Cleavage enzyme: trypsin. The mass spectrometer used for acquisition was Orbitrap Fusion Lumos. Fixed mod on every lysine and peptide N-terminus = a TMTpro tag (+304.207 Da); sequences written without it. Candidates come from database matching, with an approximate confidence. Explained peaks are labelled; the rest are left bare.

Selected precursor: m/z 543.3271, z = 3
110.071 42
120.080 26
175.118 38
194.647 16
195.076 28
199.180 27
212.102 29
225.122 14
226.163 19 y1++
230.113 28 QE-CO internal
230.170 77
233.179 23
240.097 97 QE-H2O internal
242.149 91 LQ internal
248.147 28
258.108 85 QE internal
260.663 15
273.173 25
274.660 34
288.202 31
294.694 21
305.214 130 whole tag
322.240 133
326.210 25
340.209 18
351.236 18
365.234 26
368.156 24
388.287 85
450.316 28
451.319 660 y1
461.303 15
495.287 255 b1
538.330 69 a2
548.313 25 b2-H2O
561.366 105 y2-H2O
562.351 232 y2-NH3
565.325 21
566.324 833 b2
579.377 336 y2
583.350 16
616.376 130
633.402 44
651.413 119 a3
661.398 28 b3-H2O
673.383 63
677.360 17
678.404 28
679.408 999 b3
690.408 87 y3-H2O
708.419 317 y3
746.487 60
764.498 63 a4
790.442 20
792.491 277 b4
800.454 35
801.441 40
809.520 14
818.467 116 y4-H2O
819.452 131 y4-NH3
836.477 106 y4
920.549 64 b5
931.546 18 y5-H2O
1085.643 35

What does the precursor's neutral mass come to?
It comes to 1626.959 Da, via (m/z − 1.00728) × 3.

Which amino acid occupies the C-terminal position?
Residue: lysine (K).

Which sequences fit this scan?
  W[+3.9949]ALLQEQK 0.90

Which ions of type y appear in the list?
y1, y2, y3 and y4.

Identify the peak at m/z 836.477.
m/z 836.477 is assigned as y4, that is, the last 4 residues (QEQK), charge 1+.